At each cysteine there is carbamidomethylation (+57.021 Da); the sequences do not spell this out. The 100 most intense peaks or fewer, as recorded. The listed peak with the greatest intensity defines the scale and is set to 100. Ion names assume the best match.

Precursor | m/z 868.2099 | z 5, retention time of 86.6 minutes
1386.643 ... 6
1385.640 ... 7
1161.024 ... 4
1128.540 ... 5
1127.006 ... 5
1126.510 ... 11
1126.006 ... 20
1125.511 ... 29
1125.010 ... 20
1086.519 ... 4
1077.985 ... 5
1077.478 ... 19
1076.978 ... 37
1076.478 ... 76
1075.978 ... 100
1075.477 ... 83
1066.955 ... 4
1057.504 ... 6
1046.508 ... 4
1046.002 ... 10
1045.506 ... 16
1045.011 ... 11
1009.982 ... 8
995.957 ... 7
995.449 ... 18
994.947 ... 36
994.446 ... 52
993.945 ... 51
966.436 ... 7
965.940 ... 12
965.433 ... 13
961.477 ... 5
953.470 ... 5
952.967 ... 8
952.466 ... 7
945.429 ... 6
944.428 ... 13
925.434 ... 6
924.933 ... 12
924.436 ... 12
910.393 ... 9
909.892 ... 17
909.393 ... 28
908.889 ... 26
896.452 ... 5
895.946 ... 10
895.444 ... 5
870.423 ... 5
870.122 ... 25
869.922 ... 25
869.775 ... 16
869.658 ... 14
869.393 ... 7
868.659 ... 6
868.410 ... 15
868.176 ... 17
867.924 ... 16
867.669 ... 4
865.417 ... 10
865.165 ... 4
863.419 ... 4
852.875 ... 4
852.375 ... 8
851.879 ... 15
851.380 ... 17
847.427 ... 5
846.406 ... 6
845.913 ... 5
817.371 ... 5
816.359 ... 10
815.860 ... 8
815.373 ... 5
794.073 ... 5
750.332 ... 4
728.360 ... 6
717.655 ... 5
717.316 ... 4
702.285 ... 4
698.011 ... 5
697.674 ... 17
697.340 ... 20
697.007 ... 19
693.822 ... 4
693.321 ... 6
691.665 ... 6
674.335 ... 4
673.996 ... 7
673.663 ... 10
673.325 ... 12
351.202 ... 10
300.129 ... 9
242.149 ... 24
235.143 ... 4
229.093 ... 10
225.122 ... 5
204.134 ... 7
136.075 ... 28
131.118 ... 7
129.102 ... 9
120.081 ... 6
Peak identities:
120.081	F immonium
129.102	y1-H2O
136.075	Y immonium
204.134	y2
225.122	b2-NH3
229.093	int NN
242.149	b2
300.129	int NNA
351.202	y3
693.321	y12(2+)
693.822	y12(2+) iso1
702.285	b6
717.316	y19(3+)
717.655	y19(3+) iso1
728.360	y6
750.332	y13(2+)
815.373	b7
815.860	y14(2+)
816.359	y14(2+) iso1
845.913	b15(2+)
851.380	y15(2+)
851.879	y15(2+) iso1
852.375	y15(2+) iso2
852.875	y15(2+) iso3
895.444	b16(2+)
895.946	b16(2+) iso1
896.452	b16(2+) iso2
908.889	y16(2+)
909.393	y16(2+) iso1
909.892	y16(2+) iso2
910.393	y16(2+) iso3
944.428	b8
945.429	b8 iso1
952.466	b17(2+)
952.967	b17(2+) iso1
953.470	b17(2+) iso2
965.433	y17(2+)
965.940	y17(2+) iso1
966.436	y17(2+) iso2
993.945	y18(2+)
994.446	y18(2+) iso1
994.947	y18(2+) iso2
995.449	y18(2+) iso3
1045.011	b19(2+)
1045.506	b19(2+) iso1
1046.002	b19(2+) iso2
1046.508	b19(2+) iso3
1057.504	b9
1066.955	y19-NH3(2+)
1075.477	y19(2+)
1075.978	y19(2+) iso1
1076.478	y19(2+) iso2
1076.978	y19(2+) iso3
1125.010	y20(2+)
1125.511	y20(2+) iso1
1126.006	y20(2+) iso2
1126.510	y20(2+) iso3
1128.540	b10
1385.640	y12
1386.643	y12 iso1
Peptide candidates:
  LQEESDLELAKETFGVNNAVYGIDAMNPSSRDDFTEFGK (confidence 99%)
Elemental formula: C188H286N48O68S
Theoretical neutral mass: 4336.0118 Da
Precursor mass error: +0.3 ppm
Explained intensity: 72%
Cleavages seen: 21 of 38
Source protein: Eukaryotic translation initiation factor 3 subunit J (EIF3J, O75822)
Protein positions: 123-161
Organism: Homo sapiens
Residues the ladder does not order: L1-Q2, E3-D6, K11-G15, N18-A19, P28-D33, F34-E36, G38-K39

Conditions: The sample derives from Homo sapiens. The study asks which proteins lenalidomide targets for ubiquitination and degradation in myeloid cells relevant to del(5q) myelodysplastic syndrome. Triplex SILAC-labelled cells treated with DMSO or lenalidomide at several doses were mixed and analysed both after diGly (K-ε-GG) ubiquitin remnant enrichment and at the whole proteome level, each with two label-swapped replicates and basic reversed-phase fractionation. Sample conditions: extract: whole proteome; method: triplex SILAC (light/medium/heavy), basic reversed-phase fractionation, Q Exactive; silac mix: light lenalidomide 1 uM, medium lenalidomide 10 uM, heavy DMSO; fraction: 08. Cleavage enzyme: trypsin. Peptides were fragmented with HCD.